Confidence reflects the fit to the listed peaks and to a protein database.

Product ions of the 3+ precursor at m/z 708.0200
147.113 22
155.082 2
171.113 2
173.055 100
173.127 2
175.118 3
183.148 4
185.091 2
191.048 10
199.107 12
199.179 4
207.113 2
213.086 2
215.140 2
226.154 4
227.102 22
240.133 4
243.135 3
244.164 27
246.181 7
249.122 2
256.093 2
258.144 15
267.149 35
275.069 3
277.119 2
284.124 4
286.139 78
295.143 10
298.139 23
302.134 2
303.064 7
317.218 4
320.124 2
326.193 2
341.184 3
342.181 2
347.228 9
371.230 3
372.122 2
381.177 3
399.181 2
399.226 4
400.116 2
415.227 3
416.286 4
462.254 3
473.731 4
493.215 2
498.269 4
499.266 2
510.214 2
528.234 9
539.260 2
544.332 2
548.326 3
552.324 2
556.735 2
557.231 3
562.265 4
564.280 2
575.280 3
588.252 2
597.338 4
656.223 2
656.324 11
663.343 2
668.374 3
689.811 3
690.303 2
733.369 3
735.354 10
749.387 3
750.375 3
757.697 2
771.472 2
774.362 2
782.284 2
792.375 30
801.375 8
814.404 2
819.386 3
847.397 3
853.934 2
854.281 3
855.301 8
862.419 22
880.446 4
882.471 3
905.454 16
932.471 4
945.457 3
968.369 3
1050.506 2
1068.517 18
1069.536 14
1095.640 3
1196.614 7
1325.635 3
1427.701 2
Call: (+43.01)-ELIPEATEKYLGGTDDTVK
Posterior probability: 90%
Not ruled out: none
Formula: C92H148N22O35 | Calculated mass: 2121.0477 Da | Precursor error: -4.5 ppm | Protein: Liver carboxylesterase 1 (CES1, P23141) | Location: 394-412 | Neutral mass: 2121.038 Da | Residues whose order the peaks leave open: P4-E8, G13-D15
Labelled peaks: y1+ +K 147.113; y2+ +V 246.181; y3+ +T 347.228; y4+ +D 462.254; y7+ +GTD 735.354; y8+ +G 792.375; y9+ +L 905.454; y10+ +Y 1068.517; y11+ +K 1196.614; y16++ 862.419; y16+++ 575.280; b1+ +(+43.01)-E 173.055; b2+ +L 286.139; b3+ +I 399.226; y8-H2O+ 774.362; y10-H2O+ 1050.506; b13-NH3+ 1427.701; a2+ 258.144; a3+ 371.230; internal LG 171.113; internal PE-CO 199.107; internal PE 227.102; internal EAT-H2O 284.124; internal PEA 298.139; internal EAT 302.134; internal PEATEK 656.324

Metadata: Sampled organism(s): Homo sapiens. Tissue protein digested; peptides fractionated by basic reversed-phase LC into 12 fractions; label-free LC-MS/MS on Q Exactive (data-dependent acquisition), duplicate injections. Conditions of this sample: material: lung tissue; clinical group: lung squamous cell carcinoma tumor; method: label-free LC-MS/MS, Q Exactive, basic reversed-phase fractionation; fraction: bRPLC fraction 09. The protease here was trypsin. These are HCD spectra.